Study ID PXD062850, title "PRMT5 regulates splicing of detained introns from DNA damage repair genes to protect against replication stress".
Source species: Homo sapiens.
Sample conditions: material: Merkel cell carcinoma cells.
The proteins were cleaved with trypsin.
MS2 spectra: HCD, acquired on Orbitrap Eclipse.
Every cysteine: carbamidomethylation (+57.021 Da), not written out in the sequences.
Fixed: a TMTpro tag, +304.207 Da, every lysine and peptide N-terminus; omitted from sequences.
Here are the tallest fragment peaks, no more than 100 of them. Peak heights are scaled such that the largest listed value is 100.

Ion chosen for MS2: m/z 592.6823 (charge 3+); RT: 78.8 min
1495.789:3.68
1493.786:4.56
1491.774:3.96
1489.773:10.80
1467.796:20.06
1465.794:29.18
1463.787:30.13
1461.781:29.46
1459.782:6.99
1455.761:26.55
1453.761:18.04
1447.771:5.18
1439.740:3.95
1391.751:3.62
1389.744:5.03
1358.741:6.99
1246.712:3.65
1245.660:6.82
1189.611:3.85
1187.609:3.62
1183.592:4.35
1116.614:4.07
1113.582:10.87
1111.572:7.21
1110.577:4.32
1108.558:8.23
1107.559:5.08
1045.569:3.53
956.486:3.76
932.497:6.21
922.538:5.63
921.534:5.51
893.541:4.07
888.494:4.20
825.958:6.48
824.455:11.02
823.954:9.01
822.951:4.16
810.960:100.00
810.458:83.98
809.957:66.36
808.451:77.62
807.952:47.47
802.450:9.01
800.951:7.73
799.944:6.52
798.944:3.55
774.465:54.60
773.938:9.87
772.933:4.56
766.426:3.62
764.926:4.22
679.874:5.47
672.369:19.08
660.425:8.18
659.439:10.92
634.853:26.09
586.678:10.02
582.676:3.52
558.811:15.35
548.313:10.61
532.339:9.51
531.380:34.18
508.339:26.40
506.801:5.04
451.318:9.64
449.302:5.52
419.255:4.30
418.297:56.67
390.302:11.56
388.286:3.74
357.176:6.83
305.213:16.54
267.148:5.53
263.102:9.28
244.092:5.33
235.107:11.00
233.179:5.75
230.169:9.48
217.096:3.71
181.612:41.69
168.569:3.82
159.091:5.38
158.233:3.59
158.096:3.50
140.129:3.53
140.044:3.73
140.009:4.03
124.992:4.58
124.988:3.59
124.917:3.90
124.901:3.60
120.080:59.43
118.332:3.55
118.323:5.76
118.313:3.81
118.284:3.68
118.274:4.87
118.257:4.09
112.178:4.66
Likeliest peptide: LLEAISSLDGK + a sodium ion in place of a proton (+21.982 Da) (site open)
Probability: 0.90
Could also be: none
Source protein: U3 small nucleolar RNA-associated protein 14 homolog A (UTP14A, Q9BVJ6); Position in protein: 46-56; Organism: Homo sapiens; Observed mass: 1775.025 Da
Interpreted peaks: intact tag at 305.213, a1 at 390.302, b1 at 418.297, y1 at 451.318, y2 at 508.339, b2 at 531.380, y8++ at 558.811, precursor-H2O+++ at 586.678, b3 at 660.425, y10++ at 679.874, y6 at 932.497, y7 at 1045.569, y8 at 1116.614, y9 at 1245.660, y10 at 1358.741